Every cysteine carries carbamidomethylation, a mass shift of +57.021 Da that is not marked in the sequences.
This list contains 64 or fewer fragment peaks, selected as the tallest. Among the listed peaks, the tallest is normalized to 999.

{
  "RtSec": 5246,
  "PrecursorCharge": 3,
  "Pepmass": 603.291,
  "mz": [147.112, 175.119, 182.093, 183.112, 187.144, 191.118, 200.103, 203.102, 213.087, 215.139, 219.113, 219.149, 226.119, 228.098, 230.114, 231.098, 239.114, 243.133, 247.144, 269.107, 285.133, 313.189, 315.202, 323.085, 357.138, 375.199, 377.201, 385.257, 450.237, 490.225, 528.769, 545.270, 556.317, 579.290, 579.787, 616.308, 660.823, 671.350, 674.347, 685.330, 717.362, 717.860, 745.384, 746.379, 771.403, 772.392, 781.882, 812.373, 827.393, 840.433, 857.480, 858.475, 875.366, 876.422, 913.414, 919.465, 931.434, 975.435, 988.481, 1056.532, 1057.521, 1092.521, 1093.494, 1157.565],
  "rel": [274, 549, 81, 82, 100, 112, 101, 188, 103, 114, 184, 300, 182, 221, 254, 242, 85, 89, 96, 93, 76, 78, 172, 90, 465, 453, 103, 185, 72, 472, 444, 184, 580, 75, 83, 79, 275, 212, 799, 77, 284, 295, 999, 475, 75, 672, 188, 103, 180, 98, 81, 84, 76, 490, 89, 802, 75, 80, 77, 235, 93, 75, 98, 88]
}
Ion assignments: y1 +R 175.12; y3 +PI 385.26; y5 +GN 556.32; y6 +D 671.35; y7 +T 772.39; y8 +F 919.47; y9 +H 1056.53; y9++ 528.77; y10 +T 1157.57; y10++ 579.29; y11++ +Y 660.82; y12++ +I 717.36; y13++ +E 781.88; b3-H2O 228.10; b4-H2O 357.14; y10++ 13C 579.79; y12++ 13C 717.86
Peptide: GSTEIYTHFTDGNPIR (prob. 0.99)
Chemical formula: C79H118N22O27 | Cleavages seen: 11 of 15 | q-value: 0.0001 | Precursor neutral mass: 1806.851 Da

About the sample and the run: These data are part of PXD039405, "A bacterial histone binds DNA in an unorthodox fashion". Recorded for this sample: organism: Bdellovibrio bacteriovorus; material: cells; extract: whole cell extract; method: Q Exactive, HCD, 120 min gradient. The proteins were cleaved with trypsin. The peptide ions were fragmented by HCD.